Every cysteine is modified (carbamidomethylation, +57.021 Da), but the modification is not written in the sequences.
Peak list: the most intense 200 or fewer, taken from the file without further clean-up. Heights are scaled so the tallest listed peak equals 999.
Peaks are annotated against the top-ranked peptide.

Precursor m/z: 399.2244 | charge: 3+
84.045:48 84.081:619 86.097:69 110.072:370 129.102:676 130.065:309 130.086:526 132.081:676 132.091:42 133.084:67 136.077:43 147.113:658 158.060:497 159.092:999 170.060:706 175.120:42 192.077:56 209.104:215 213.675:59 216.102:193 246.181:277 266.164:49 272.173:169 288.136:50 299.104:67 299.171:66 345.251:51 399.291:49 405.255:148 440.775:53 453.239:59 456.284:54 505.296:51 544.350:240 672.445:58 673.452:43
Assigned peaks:
E-H2O immonium: 84.045
K-NH3 immonium: 84.081
H immonium: 110.072
y1-H2O: 129.102
y1-NH3: 130.086
y1: 147.113
W immonium: 159.092
internal AH: 209.104
y2: 246.181
internal HK: 266.164
a2: 288.136
internal AQV: 299.171
y3: 345.251
y7²⁺: 405.255
y8²⁺: 440.775
y4-NH3: 456.284
y9²⁺: 505.296
y5: 544.350
y6: 672.445
y6 M+1: 673.452
Possible sequences:
#1 WEAHKAQVVK (very high)
Elemental formula: C55H86N16O14; Intensity explained: 63%; Cleavages seen: 8 of 9; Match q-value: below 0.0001; Neutral mass: 1194.651 Da; Stretches of unproven order: A6-Q7

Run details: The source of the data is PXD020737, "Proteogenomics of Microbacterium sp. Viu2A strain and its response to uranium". The specimen is from Microbacterium sp. The sample: strain: Viu2A. Digestion enzyme: trypsin. Which instrument? Q Exactive HF.